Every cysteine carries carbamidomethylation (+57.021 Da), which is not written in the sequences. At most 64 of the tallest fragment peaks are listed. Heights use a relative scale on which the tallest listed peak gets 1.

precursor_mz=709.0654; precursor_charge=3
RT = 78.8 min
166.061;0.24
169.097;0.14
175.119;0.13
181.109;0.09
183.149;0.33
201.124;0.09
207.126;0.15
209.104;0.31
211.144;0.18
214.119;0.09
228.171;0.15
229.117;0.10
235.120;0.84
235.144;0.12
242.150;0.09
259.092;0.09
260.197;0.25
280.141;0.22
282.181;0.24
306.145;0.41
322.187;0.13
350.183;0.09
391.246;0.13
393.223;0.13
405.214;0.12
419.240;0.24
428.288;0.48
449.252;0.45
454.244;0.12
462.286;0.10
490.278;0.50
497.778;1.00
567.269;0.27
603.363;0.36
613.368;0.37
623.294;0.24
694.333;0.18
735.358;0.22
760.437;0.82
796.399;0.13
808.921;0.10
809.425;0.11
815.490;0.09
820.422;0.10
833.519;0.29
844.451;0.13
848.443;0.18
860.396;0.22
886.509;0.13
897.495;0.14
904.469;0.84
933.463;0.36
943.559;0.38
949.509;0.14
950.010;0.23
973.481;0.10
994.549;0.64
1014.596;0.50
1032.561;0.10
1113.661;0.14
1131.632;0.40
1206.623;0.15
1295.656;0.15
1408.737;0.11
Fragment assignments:
211.144,b2-NH3
228.171,b2
260.197,y2
280.141,internal AHA
282.181,internal PIA
322.187,internal IAH
393.223,internal IAHA
419.240,internal PIAH
428.288,y4
449.252,y8²⁺
490.278,internal PIAHA
497.778,y9²⁺
567.269,internal PHFGQ
603.363,internal PIAHAI
613.368,y6
760.437,y7
808.921,y14²⁺
809.425,y14²⁺ 13C
897.495,y8
949.509,y17²⁺
950.010,y17²⁺ 13C
994.549,y9
1131.632,b10
1295.656,y11
1408.737,y12
Ranked matches:
1) VKPIAHAIWDPHFGQPAIK (75%)
2) VKPIAHAIWDPHFGQPALK (25%)
The sequence fits with Ile and with Leu.
Neutral mass: 2124.174 Da
Probably mixed in: AAYVAGADLQALKK, charge 2, m/z 709.91; its peaks: b3 306.145, b4 405.214, y9 943.559, y10 1014.596, y11 1113.661

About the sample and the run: Cleavage enzyme: trypsin. Measurements were performed with Q Exactive as the instrument.